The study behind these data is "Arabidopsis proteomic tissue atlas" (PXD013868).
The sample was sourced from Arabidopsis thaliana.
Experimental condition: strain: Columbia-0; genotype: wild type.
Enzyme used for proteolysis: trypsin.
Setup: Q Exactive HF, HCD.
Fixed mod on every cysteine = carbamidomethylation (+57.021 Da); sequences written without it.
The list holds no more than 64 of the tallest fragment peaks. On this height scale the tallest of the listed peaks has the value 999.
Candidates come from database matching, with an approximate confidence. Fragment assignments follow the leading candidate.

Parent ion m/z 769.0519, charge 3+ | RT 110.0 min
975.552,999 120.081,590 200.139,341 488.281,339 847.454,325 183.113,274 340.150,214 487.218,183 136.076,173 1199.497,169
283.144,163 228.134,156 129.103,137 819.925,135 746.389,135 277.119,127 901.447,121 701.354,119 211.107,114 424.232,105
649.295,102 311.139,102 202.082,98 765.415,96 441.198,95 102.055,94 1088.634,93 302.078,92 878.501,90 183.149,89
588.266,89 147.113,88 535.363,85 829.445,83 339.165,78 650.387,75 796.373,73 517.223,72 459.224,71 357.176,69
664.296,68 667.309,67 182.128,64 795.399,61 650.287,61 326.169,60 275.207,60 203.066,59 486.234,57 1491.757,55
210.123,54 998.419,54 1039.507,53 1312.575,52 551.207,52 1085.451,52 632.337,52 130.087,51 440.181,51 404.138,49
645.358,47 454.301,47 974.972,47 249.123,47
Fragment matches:
147.113: y1
275.207: y2
535.363: y4
650.387: y5
765.415: y6
878.501: y7
975.552: y8
488.281: y8 2+
1088.634: y9
645.358: y11 2+
1491.757: y13
746.389: y13 2+
819.925: y14 2+
901.447: y15 2+
1039.507: y17 2+
228.134: b2
357.176: b3
667.309: b5
129.103: y1-H2O
130.087: y1-NH3
210.123: b2-H2O
211.107: b2-NH3
339.165: b3-H2O
340.150: b3-NH3
486.234: b4-H2O
487.218: b4-NH3
649.295: b5-H2O
650.287: b5-NH3
796.373: b6-H2O
998.419: b8-H2O
1085.451: b9-H2O
1199.497: b10-H2O
1312.575: b11-H2O
200.139: a2
202.082: internal SN
203.066: internal SD
249.123: internal EF-CO
277.119: internal EF
283.144: internal FY-CO
311.139: internal FY
326.169: internal PID
404.138: internal SDSN
440.181: internal EFY
441.198: internal PIDD
588.266: internal PIDDF
701.354: internal PIDDFL
102.055: immonium E
120.081: immonium F
136.076: immonium Y
Interpretation: QVEFYFSDSNLPIDDFLKK, secure
PTMs: none | Chemical formula: C108H157N23O33 | Monoisotopic mass: 2304.1314 Da | Share of listed intensity explained: 81% | Protein: La protein 1 (LA1, Q93ZV7) | Residues: 17-35 | Precursor neutral mass: 2304.134 Da | Order not fixed by the main ion series: Q1-V2, S7-D8, S9-N10, F16-L17